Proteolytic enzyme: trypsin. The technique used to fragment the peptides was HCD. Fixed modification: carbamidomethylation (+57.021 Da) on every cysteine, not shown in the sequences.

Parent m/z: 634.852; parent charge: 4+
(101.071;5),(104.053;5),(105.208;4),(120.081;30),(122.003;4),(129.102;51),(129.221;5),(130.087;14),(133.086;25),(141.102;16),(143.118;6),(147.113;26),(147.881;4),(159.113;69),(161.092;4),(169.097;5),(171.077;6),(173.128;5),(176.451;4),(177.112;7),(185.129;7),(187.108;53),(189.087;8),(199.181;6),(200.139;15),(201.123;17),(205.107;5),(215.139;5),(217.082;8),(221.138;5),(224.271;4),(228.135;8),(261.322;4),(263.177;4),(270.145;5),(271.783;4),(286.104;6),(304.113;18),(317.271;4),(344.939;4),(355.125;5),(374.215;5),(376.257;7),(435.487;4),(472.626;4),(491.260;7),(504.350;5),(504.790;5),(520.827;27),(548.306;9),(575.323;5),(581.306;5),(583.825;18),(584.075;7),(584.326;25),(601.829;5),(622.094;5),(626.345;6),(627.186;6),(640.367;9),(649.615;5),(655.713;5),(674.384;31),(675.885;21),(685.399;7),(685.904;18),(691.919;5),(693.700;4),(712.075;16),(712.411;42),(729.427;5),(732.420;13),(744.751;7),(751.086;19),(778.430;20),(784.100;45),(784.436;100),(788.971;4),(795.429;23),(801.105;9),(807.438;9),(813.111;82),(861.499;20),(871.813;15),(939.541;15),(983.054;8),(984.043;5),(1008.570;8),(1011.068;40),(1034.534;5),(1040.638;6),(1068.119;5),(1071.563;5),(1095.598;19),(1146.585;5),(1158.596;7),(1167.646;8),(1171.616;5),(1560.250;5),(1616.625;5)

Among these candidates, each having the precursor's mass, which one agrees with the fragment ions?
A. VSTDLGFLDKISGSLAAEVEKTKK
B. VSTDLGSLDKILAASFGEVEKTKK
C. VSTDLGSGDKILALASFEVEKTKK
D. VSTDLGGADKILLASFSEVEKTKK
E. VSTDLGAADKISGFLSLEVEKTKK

Best fit: C

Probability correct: 0.99
Identified fragments: {"y22+++ isotope": 784.436, "y23+++": 813.111, "a2": 159.113, "b2": 187.108, "y1-H2O": 129.102, "y22+++": 784.100, "y19++": 1011.068, "y19+++": 674.384, "F immonium": 120.081, "y1": 147.113, "y10++ isotope": 584.326, "y12++": 675.885, "y7": 861.499, "y9": 1095.598, "y10++": 583.825, "STD internal": 304.113, "y20+++": 712.075, "y1-NH3": 130.087, "y13++": 732.420, "y9++": 548.306, "y11++": 640.367, "y8": 1008.570, "ST internal": 189.087, "TD internal": 217.082, "y3": 376.257, "LA internal": 185.129, "ST-H2O internal": 171.077, "STD-H2O internal": 286.104, "y4": 504.350, "b2-H2O": 169.097, "y8++": 504.790, "b3-H2O": 270.145, "ST-CO internal": 161.092, "y14++": 788.971}